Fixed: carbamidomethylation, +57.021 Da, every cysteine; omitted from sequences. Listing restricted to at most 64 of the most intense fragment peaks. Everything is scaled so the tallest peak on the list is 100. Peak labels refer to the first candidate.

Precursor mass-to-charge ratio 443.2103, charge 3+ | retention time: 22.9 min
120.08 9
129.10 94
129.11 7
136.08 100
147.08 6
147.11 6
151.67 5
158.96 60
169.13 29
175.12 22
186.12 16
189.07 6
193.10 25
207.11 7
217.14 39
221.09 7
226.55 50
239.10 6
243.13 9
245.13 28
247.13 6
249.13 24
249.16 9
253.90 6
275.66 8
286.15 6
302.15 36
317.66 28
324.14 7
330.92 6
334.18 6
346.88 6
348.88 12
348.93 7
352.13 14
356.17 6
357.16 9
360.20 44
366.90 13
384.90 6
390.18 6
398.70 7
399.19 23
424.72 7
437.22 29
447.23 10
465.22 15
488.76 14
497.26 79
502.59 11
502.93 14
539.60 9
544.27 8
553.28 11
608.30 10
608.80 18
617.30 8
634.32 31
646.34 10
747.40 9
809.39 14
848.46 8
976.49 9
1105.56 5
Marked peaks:
175.12: y1 +R
360.20: y3 +QG
447.23: y4 +S
646.34: y6 +AQ
809.39: y7 +Y
465.22: y8-NH3++
207.11: a2
356.17: int. AFH
120.08: imm. F
129.11: imm. R
136.08: imm. Y
Best match: YAFHYAQSQGR
Posterior probability: 90%
Modified residues: none
Formula: C60H82N18O17
Monoisotopic mass: 1326.6105 Da
Bonds covered: 5 of 10
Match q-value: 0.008
Stretches of unproven order: Y1-H4, A6-Q7, Q9-G10

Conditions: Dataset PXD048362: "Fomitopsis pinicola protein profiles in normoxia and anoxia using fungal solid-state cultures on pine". The origin of the sample is Fomitopsis pinicola. The digesting enzyme was trypsin. Measurements were performed with Orbitrap Exploris 480 as the instrument.